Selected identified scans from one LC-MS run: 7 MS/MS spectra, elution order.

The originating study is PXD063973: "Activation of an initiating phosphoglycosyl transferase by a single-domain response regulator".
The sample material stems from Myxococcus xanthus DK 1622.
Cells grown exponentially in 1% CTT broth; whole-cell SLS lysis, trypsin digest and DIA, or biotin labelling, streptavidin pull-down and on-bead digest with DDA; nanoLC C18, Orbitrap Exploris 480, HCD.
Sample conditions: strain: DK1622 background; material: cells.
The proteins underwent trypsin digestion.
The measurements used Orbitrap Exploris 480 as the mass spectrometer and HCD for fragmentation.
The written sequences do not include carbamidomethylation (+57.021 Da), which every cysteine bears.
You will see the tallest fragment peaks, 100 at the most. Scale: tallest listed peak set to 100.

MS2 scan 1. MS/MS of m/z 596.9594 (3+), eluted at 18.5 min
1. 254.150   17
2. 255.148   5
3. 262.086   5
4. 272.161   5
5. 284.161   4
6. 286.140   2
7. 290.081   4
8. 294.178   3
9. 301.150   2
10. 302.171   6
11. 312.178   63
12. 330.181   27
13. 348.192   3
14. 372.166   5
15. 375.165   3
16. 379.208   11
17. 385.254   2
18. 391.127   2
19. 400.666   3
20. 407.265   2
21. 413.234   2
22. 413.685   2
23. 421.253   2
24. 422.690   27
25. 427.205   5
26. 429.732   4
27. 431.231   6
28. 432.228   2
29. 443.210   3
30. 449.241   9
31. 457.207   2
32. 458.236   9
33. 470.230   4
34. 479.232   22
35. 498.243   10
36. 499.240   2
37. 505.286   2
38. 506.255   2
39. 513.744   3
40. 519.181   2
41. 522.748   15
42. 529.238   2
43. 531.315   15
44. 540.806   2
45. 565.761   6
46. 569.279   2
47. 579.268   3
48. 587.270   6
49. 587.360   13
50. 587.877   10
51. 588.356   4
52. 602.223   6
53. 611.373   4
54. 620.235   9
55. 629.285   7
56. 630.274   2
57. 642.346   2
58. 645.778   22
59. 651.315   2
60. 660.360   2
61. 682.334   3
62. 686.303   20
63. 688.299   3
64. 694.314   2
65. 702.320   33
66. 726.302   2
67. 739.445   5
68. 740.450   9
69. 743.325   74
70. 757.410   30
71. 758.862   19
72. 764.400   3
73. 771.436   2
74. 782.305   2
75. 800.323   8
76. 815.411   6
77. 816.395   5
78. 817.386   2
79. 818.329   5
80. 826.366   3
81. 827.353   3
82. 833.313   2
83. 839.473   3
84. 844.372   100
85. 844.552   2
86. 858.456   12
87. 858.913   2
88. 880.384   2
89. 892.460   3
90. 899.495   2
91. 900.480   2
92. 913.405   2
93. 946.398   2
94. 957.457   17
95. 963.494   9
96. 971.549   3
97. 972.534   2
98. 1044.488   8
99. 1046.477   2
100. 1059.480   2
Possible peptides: {"CETGATPTITPEPSTVK": "90%"}
Modifications: only the fixed ones | Precursor mass error: -2.7 ppm | Intensity explained: 14% | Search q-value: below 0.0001 | Precursor neutral mass: 1787.856 Da
Matched peaks: a2 = 262.086, b2 = 290.081, y7(2+) = 379.208, b3 = 391.127, y8(2+) = 429.732, y5 = 531.315, b6-H2O = 602.223, b6 = 620.235, y6-H2O = 642.346, y6 = 660.360, y7 = 757.410, b8-H2O = 800.323, b8 = 818.329, y8 = 858.456, b9-H2O = 913.405, y9 = 971.549
Probable co-eluting peptide: FSITGGMADHR [z=2] - y2 = 312.178, b3 = 348.192, y3 = 427.205, b4 = 449.241, y4 = 498.243, y5 = 629.285, y6 = 686.303, y7 = 743.325, y8 = 844.372, b9 = 880.384, y9 = 957.457, y10 = 1044.488

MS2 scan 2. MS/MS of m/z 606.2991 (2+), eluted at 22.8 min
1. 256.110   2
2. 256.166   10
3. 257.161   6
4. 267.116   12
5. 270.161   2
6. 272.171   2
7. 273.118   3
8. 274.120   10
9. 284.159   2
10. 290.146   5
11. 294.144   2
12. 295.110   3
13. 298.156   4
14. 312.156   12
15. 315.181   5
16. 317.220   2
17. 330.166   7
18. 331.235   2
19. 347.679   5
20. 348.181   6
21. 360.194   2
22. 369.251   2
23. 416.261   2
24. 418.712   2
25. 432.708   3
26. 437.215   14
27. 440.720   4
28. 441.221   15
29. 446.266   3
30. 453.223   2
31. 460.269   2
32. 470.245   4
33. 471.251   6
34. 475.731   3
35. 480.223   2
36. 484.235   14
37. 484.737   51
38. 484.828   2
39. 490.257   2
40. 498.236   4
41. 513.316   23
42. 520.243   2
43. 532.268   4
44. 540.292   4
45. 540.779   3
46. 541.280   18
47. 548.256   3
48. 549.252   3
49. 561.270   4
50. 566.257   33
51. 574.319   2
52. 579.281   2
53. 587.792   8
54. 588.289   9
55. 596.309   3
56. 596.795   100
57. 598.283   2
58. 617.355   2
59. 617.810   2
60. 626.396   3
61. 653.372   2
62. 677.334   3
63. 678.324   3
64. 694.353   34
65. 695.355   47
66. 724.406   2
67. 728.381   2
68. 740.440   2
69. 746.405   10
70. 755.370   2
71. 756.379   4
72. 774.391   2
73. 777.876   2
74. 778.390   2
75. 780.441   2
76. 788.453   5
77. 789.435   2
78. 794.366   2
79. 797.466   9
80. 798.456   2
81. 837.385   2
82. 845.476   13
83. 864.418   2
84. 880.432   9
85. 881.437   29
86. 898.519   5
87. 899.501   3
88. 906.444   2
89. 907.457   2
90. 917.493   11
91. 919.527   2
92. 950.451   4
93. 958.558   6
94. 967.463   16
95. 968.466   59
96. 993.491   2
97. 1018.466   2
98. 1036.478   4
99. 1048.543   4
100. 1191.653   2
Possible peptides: {"YMETLQELGK": "90%"}
Modifications: none | Precursor mass error: -5.5 ppm | Intensity explained: 6% | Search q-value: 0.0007 | Precursor neutral mass: 1210.584 Da
Matched peaks: a2 = 267.116, b2 = 295.110, y3 = 317.220, y4 = 446.266, y5 = 574.319, y7 = 788.453, y8-H2O = 899.501, y8 = 917.493, y9 = 1048.543
Probable co-eluting peptide: ELSWKEFDR [z=2] - y2 = 290.146, b3 = 330.166, y3 = 437.215, y4 = 566.257, y5 = 694.353, y6 = 880.432, y7 = 967.463

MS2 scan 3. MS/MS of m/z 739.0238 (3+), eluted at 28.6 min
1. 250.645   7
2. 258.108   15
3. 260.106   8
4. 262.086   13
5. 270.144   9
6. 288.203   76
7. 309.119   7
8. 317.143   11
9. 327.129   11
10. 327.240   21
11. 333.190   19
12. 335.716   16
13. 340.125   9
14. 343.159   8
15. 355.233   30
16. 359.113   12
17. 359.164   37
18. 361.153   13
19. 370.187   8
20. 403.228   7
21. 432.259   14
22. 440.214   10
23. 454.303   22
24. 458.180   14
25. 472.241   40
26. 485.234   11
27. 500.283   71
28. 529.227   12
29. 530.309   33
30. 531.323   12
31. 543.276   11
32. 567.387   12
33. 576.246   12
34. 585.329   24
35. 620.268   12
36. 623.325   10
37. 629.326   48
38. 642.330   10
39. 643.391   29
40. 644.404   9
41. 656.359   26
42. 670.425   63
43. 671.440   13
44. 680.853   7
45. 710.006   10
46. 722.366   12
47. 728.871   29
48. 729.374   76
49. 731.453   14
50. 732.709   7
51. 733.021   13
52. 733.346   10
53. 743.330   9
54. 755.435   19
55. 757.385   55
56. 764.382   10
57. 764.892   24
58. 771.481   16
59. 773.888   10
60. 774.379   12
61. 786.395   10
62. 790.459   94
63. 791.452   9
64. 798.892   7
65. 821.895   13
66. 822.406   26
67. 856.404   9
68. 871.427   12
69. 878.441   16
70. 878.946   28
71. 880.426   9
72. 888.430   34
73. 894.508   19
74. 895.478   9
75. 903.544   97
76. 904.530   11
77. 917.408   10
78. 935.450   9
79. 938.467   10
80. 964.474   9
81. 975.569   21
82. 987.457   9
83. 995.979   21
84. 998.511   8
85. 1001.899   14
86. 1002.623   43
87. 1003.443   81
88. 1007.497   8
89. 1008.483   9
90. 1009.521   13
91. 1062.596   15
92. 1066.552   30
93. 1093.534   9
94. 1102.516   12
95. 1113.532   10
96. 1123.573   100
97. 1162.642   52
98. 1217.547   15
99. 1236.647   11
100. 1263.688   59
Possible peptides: {"TEQIIAVDGADVDMQEPDLR": "99%"}
Modifications: none | Precursor mass error: +1.0 ppm | Intensity explained: 26% | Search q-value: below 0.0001 | Precursor neutral mass: 2214.050 Da
Matched peaks: y4(2+) = 250.645, y2 = 288.203, internal-AVDG = 343.159, y6-H2O(2+) = 370.187, y3 = 403.228, b4 = 472.241, y4 = 500.283, b5 = 585.329, y5 = 629.326, b6 = 656.359, prec-H2O(3+) = 733.021, prec-NH3(3+) = 733.346, b7 = 755.435, y6 = 757.385, y7 = 888.430, b10 = 998.511, y8 = 1003.443, y9 = 1102.516, b11 = 1113.532, y10 = 1217.547
Probable co-eluting peptide: LGALGGDYSLVVSAR [z=2] - y3 = 333.190, b4 = 355.233, y4 = 432.259, y5 = 531.323, y6 = 644.404, y8 = 894.508, y10 = 1066.552, y11 = 1123.573

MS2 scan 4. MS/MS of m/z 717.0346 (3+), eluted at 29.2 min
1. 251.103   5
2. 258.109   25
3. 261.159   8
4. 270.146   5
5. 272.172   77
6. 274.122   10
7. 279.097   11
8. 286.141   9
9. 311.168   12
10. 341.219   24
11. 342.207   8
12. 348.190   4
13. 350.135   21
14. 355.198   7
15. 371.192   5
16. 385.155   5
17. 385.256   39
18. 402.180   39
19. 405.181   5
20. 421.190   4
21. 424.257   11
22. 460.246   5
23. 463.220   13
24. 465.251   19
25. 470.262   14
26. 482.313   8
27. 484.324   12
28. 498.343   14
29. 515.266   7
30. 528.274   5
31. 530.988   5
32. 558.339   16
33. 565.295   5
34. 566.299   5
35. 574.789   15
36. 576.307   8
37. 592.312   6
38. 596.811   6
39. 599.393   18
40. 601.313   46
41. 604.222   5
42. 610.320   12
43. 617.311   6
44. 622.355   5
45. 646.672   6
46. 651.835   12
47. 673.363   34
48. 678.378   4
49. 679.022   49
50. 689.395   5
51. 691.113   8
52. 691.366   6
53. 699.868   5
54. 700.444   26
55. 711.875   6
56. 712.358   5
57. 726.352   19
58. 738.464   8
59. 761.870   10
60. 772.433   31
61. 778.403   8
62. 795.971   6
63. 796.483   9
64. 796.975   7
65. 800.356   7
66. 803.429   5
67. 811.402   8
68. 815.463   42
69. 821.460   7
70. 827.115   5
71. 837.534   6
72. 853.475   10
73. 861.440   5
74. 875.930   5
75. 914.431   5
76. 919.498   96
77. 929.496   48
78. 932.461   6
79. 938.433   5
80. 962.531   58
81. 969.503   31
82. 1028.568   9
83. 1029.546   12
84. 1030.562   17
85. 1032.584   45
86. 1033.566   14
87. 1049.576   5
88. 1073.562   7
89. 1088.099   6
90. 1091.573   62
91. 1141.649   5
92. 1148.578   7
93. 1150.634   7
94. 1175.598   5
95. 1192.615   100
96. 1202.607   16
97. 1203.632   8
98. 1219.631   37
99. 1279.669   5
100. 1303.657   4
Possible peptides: {"GGPPGDLYIETEVAEHPLVR": "90%"}
Modifications: none | Precursor mass error: -1.5 ppm | Intensity explained: 8% | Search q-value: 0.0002 | Precursor neutral mass: 2148.082 Da
Matched peaks: y4 = 484.324, y17(3+) = 646.672, y18(3+) = 679.022, y13(2+) = 778.403, y7 = 821.460, y17(2+) = 969.503, y9 = 1049.576, y10 = 1150.634, y11 = 1279.669
Probable co-eluting peptide: LQCIFVDNGVLR [z=2] - b3 = 402.180, b4 = 515.266, y5 = 558.339, y6 = 673.363, y7 = 772.433, y8 = 919.498, y9 = 1032.584, y10 = 1192.615

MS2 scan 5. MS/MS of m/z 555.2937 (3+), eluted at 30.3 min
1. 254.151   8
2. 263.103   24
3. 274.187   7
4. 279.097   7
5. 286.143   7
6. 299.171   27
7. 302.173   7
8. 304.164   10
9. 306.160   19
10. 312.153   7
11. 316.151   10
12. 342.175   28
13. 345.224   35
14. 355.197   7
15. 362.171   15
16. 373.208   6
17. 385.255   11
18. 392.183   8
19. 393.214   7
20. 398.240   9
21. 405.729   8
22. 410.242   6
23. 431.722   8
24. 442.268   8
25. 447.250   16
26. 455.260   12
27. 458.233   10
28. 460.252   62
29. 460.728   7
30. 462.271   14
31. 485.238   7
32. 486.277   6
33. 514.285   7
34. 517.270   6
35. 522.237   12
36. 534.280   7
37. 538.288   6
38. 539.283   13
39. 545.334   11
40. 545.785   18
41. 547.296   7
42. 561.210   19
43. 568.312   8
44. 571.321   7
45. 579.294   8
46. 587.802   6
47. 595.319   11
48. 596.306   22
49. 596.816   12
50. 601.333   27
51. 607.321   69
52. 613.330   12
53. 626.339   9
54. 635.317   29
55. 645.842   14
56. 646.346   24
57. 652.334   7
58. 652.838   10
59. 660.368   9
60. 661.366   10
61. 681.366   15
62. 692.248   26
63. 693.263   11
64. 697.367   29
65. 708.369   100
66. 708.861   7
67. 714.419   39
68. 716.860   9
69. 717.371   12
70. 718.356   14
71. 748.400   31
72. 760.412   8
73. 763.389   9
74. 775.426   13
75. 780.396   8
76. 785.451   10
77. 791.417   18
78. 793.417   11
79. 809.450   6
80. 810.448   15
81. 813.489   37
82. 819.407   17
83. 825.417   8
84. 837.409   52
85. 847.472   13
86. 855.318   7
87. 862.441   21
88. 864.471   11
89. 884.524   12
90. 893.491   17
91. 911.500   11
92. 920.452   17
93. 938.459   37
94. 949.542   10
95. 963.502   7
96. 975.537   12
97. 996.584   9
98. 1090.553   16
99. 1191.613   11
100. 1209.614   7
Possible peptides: {"VNQIGTLTETFDAVR": "99%"}
Modifications: none | Precursor mass error: +0.9 ppm | Intensity explained: 37% | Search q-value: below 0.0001 | Precursor neutral mass: 1662.859 Da
Matched peaks: y2 = 274.187, internal-QIG = 299.171, y5(2+) = 304.164, b3 = 342.175, y3 = 345.224, internal-GTLT = 373.208, b4 = 455.260, y4 = 460.252, y8-H2O(2+) = 460.728, y9-H2O(2+) = 517.270, b6-H2O = 595.319, b6-NH3 = 596.306, y5 = 607.321, b6 = 613.330, y6 = 708.369, y13-NH3(2+) = 717.371, b8-H2O = 809.450, y7-H2O = 819.407, y7 = 837.409, y8-H2O = 920.452, y8 = 938.459, y11-H2O = 1191.613, y11 = 1209.614
Probable co-eluting peptide: DKSDDMYASIDLAMDKIER [z=4] - y5 = 660.368, b7 = 855.318, y7 = 862.441, y9 = 1090.553

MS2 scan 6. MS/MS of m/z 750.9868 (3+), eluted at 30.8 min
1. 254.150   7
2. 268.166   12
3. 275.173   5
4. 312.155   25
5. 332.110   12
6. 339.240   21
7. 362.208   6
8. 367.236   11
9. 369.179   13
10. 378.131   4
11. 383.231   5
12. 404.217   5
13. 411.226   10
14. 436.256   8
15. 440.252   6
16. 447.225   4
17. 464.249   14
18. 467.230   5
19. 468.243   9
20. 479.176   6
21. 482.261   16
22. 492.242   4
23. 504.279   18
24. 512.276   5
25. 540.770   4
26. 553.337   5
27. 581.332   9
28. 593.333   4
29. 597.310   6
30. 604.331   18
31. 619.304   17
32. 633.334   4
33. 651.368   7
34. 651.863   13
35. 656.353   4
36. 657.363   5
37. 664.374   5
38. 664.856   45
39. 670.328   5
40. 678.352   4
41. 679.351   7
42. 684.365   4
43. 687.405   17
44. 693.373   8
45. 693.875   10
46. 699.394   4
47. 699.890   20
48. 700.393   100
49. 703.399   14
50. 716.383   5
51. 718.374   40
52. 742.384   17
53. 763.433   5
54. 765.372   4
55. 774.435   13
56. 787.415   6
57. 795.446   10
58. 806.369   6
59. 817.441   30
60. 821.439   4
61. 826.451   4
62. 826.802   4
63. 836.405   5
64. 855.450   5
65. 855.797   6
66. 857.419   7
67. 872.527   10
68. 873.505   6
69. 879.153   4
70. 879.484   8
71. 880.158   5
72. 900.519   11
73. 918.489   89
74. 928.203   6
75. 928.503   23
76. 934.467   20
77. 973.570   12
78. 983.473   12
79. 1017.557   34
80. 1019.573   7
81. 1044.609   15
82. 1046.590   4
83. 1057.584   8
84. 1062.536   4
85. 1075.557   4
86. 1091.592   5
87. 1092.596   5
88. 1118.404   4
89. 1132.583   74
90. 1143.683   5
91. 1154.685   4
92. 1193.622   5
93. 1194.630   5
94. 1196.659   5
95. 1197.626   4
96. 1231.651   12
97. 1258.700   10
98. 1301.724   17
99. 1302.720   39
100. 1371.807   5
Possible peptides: {"SDEFFDDFDAQCAVTVEGAK": "90%"}
Modifications: only the fixed ones | Precursor mass error: -1.7 ppm | Intensity explained: 8% | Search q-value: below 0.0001 | Precursor neutral mass: 2249.939 Da
Matched peaks: y3 = 275.173, b3 = 332.110, y4 = 404.217, b4 = 479.176, y6 = 604.331, y7 = 703.399, y8 = 774.435, y9 = 934.467, y10 = 1062.536, b9 = 1118.404
Probable co-eluting peptide: TLFASAGHVGQQPIFALDVATGKPTQLTK [z=4] - b3 = 362.208, y6 = 687.405, y8 = 872.527, y9 = 973.570, y10 = 1044.609, y12 = 1258.700

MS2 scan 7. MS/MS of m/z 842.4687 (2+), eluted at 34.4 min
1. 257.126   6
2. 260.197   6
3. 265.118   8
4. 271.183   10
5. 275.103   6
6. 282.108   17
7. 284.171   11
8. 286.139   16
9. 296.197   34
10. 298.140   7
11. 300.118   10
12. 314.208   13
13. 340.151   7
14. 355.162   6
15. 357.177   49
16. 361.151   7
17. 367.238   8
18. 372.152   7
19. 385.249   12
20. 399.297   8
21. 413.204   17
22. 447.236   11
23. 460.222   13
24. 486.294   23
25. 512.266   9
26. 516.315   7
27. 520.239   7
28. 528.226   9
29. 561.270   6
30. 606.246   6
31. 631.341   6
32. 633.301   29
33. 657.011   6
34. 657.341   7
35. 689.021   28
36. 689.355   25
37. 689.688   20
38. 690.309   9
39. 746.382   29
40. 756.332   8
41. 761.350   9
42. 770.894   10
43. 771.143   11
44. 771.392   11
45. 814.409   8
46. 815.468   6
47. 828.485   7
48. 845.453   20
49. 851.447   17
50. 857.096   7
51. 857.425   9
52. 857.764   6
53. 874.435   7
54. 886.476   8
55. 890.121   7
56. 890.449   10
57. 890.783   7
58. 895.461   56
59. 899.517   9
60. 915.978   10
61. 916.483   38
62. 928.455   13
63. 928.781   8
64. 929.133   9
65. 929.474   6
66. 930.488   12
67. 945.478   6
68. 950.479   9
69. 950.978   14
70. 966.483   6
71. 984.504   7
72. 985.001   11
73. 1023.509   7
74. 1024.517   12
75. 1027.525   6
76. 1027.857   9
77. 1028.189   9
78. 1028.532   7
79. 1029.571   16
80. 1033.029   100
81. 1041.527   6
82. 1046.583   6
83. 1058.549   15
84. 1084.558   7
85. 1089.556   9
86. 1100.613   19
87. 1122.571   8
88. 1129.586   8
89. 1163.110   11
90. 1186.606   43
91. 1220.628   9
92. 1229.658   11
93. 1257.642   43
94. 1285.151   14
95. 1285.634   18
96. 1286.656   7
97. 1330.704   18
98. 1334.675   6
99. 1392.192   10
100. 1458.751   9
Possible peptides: {"LSLIAGAQDALDAANLK": "99%"}
Modifications: none | Precursor mass error: +1.5 ppm | Intensity explained: 15% | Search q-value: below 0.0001 | Precursor neutral mass: 1682.923 Da
Matched peaks: y2 = 260.197, b3-H2O = 296.197, b3 = 314.208, y5 = 516.315, y6 = 631.341, y8 = 815.468, y9 = 930.488, y10-NH3 = 1041.527, y10 = 1058.549, y11 = 1129.586, y12 = 1186.606, y13 = 1257.642